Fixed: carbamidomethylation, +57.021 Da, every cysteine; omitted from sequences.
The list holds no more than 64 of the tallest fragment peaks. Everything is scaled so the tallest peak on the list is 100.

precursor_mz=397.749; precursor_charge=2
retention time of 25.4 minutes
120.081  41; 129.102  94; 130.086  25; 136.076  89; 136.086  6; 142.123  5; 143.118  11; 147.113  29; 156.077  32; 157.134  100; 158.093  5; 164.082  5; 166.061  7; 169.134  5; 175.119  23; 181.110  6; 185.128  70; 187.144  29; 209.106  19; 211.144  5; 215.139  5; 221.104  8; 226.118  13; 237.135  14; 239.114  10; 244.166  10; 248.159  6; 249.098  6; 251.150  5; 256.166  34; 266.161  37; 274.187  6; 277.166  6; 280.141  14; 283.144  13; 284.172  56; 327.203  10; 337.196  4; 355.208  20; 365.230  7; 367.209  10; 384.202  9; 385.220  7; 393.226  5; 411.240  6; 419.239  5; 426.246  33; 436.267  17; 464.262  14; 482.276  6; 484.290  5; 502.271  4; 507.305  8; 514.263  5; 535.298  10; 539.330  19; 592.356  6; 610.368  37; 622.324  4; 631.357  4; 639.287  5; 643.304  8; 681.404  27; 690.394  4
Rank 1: LAALAAHK (0.99)
Share of listed intensity explained: 54% | Cleavages seen: 7 of 7 | Observed mass: 793.483 Da | Residues the ladder does not order: none
Fragment matches:
y(1)-H2O: 129.102
y(1)-NH3: 130.086
y(1): 147.113
a(2): 157.134
b(2): 185.128
b(3): 256.166
y(2)-H2O: 266.161
internal-AAH: 280.141
y(2): 284.172
internal-AALA: 327.203
y(3)-H2O: 337.196
y(3): 355.208
internal-LAAH: 393.226
y(4): 426.246
y(5): 539.330
y(6): 610.368
y(7): 681.404

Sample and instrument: Taxon: Treponema denticola ATCC 35405. The sample: strain: ATCC 35405. For digestion, trypsin was used. MS/MS acquired on Q Exactive.